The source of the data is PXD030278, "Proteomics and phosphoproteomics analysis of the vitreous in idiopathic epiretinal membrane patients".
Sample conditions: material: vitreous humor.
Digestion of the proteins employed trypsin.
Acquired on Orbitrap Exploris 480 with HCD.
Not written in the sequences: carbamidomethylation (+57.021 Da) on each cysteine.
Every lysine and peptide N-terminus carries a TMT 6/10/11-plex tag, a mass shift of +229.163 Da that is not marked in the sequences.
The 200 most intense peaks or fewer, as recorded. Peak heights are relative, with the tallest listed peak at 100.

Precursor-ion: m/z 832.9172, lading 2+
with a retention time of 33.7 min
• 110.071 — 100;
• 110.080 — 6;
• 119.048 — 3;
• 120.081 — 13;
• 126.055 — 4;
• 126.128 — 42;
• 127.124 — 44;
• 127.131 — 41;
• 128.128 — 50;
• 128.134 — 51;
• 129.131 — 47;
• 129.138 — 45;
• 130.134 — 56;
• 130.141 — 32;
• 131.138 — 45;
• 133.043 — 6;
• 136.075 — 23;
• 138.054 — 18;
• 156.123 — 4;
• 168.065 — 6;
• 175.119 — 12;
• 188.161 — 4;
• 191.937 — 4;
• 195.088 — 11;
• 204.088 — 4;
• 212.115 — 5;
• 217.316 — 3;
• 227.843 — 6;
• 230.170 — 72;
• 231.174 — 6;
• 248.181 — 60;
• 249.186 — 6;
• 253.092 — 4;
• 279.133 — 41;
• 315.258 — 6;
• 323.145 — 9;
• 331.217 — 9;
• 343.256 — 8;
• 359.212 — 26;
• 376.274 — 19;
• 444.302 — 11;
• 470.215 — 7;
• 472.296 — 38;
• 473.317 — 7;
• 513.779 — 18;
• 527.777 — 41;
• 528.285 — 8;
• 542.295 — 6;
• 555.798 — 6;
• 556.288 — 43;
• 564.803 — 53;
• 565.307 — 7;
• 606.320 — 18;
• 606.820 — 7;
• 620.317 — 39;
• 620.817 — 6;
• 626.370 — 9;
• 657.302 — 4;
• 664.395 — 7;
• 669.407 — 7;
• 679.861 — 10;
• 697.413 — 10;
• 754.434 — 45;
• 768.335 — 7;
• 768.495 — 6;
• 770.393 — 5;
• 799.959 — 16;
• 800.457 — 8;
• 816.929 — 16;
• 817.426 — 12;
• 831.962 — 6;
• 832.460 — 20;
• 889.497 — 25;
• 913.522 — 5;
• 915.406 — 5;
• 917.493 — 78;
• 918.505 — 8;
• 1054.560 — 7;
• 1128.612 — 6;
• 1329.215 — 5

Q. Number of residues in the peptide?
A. Number of residues: 13.

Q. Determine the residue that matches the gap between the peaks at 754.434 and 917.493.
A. The gap amounts to 163.059; the matching residue is tyrosine (Y) at residue mass 163.063.

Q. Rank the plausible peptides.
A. EIPGAGYHGQFPY
Certainty: 99%

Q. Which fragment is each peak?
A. 110.071 imm H, 120.081 imm F, 126.128 reporter ion, 127.124 reporter ion, 127.131 reporter ion, 128.128 reporter ion, 128.134 reporter ion, 129.131 reporter ion, 129.138 reporter ion, 130.134 reporter ion, 130.141 reporter ion, 131.138 reporter ion, 136.075 imm Y, 195.088 internal-HG, 230.170 intact tag, 231.174 intact tag M+1, 279.133 y2, 323.145 internal-HGQ, 331.217 a1, 359.212 b1, 444.302 a2, 470.215 internal-HGQF, 472.296 b2, 527.777 b8(2+), 556.288 b9(2+), 620.317 b10(2+), 620.817 b10(2+) M+1, 626.370 b4, 669.407 a5, 697.413 b5, 754.434 b6, 889.497 a7, 917.493 b7

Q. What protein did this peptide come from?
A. Myocilin (MYOC, Q99972), residues 359 to 371.

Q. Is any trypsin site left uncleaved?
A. Count: 0.

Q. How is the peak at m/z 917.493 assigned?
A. The peak at m/z 917.493 is b7: the first 7 residues (EIPGAGY), charge 1+.

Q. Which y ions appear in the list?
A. y2.